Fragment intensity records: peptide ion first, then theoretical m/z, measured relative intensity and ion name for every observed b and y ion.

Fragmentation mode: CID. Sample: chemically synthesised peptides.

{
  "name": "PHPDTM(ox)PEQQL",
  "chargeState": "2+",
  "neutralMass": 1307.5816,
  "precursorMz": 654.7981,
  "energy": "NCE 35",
  "mz": [235.119,260.160,388.219,447.199,461.192,517.262,525.221,548.246,589.251,606.272,614.314,695.282,761.350,792.334,862.398,921.377,1049.436,1074.477,1177.494],
  "rel": [9,4,3,7,5,2,14,7,100,3,74,72,4,2,5,23,28,15,1],
  "label": ["b2","y2","y3","b4","b8²⁺","y4","b9²⁺","b5","b10²⁺","y10²⁺","y5","b6","y6","b7","y7","b8","b9","y9","b10"]
}

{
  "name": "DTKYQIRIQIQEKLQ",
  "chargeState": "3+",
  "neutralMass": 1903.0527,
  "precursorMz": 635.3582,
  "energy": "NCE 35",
  "mz": [260.160,388.255,453.246,508.240,517.298,573.817,578.346,645.357,694.388,698.917,749.383,758.441,780.449,822.957,844.496,879.499],
  "rel": [4,1,1,5,3,3,13,1,4,35,3,10,100,16,15,34],
  "label": ["y2","y3","b7²⁺","b4","y4","b9²⁺","y9²⁺","y5","b11²⁺","y11²⁺","b6","y6","y12²⁺","b13²⁺","y13²⁺","b14²⁺"]
}

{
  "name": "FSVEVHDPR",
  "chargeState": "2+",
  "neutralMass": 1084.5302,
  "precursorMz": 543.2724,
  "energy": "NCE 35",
  "mz": [175.119,272.172,426.222,463.219,524.258,562.287,623.326,699.346,752.369,814.373],
  "rel": [8,88,2,1,3,1,2,2,1,100],
  "label": ["y1","y2","y7²⁺","b4","y4","b5","y5","b6","y6","b7"]
}

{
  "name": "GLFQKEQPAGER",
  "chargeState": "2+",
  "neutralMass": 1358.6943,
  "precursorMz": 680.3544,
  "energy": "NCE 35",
  "mz": [318.181,361.183,432.220,446.240,457.738,521.767,529.273,574.335,595.302,651.844,657.331,703.377,786.374,831.436,914.469,928.489,999.526,1042.528,1056.547,1185.590,1189.596],
  "rel": [9,7,3,8,7,8,91,5,61,4,52,21,100,36,60,1,5,14,1,8,3],
  "label": ["b3","y3","y4","b4","y8²⁺","y9²⁺","y5","b5","y10²⁺","y11²⁺","y6","b6","y7","b7","y8","b8","b9","y9","b10","b11","y10"]
}

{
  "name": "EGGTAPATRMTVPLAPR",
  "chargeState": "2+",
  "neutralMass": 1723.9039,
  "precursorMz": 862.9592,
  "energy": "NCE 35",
  "mz": [272.172,343.209,456.293,520.805,537.256,553.346,571.329,635.316,652.414,655.374,685.315,690.893,691.858,727.377,741.417,753.462,769.927,798.438,841.416,884.502,972.457,1073.504,1172.573,1269.626,1382.710,1453.747,1550.800],
  "rel": [3,2,1,2,1,26,2,1,5,11,1,8,1,1,3,6,3,100,55,10,2,3,18,1,6,16,4],
  "label": ["y2","y3","y4","y9²⁺","b11²⁺","y5","y10²⁺","b13²⁺","y6","y12²⁺","b8","y13²⁺","b14²⁺","b15²⁺","y14²⁺","y7","y15²⁺","y16²⁺","b9","y8","b10","b11","b12","b13","b14","b15","b16"]
}

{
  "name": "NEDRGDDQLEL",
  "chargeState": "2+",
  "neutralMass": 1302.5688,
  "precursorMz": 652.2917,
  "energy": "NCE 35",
  "mz": [244.093,261.145,374.229,465.681,502.287,515.221,522.223,530.749,586.744,595.270,617.314,687.269,802.296,930.355,1043.439,1060.491,1172.481],
  "rel": [2,4,2,3,2,2,14,2,100,2,2,3,5,12,30,3,3],
  "label": ["b2","y2","y3","b8²⁺","y4","b4","b9²⁺","y9²⁺","b10²⁺","y10²⁺","y5","b6","b7","b8","b9","y9","b10"]
}

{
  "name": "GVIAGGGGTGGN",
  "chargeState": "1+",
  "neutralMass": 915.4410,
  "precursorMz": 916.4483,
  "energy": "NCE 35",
  "mz": [348.151,405.173,455.261,462.194,512.283,519.216,569.304,576.237,647.274,670.352,727.373,760.358,784.395],
  "rel": [3,6,3,18,12,23,15,82,100,30,25,67,44],
  "label": ["y4","y5","b6","y6","b7","y7","b8","y8","y9","b9","b10","y10","b11"]
}

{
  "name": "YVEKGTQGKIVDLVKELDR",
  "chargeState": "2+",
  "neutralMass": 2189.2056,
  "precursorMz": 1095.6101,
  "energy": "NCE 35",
  "mz": [392.182,403.230,520.277,532.273,577.298,600.353,659.854,660.367,664.401,678.346,692.912,759.436,806.404,807.465,835.975,863.426,872.520,894.499,900.023,951.041,964.544,987.547,991.521,1008.554,1014.078,1086.615,1104.605,1199.699,1203.673,1318.700,1327.794,1384.816,1431.784,1512.874,1530.853,1613.922,1658.948,1670.944,1787.990,1799.039,1901.074],
  "rel": [3,8,3,9,4,5,1,22,1,5,1,11,9,2,18,4,100,2,70,2,29,32,20,8,3,72,5,43,16,59,11,47,9,12,15,14,8,33,6,1,4],
  "label": ["b3","y3","b4","y4","b5","y10²⁺","b12²⁺","y5","y11²⁺","b6","y12²⁺","y6","b7","y14²⁺","y15²⁺","b8","y7","b16²⁺","y16²⁺","b17²⁺","y17²⁺","y8","b9","b18²⁺","y18²⁺","y9","b10","y10","b11","b12","y11","y12","b13","y13","b14","y14","b15","y15","b16","y16","b17"]
}